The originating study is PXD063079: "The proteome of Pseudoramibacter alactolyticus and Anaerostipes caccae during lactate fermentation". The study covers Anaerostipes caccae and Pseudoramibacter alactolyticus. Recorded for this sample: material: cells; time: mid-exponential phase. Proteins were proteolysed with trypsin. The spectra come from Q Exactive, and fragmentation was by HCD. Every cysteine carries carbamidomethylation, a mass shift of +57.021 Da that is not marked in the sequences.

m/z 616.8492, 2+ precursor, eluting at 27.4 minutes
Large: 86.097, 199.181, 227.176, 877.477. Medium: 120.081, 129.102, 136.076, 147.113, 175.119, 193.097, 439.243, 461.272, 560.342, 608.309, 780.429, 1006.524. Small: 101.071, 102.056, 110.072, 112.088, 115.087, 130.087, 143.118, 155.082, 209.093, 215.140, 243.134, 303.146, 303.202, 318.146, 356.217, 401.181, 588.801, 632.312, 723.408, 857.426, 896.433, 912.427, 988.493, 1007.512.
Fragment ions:
immonium L/I: 86.10
immonium E: 102.06
y1-H2O: 129.10
y1-NH3: 130.09
immonium Y: 136.08
y1: 147.11
internal PG: 155.08
a2: 199.18
internal LE-CO: 215.14
b2: 227.18
internal LE: 243.13
y3: 303.20
internal PGY: 318.15
b3: 356.22
y9++: 439.24
y5: 461.27
y6: 560.34
y7: 723.41
y8: 780.43
y9: 877.48
y10: 1006.52
Possible peptides:
- LLEPGYVSAGVK	99%
Mods: none
Monoisotopic mass: 1231.6812 Da
Precursor mass error: +2.1 ppm
Backbone bonds with an ion: 8 of 11
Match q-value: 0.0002
Protein: 2-dehydropantoate 2-reductase (ANACAC_01740, B0MDU7)
Residues: 133-144
Order not fixed by the main ion series: S8-A9, G10-V11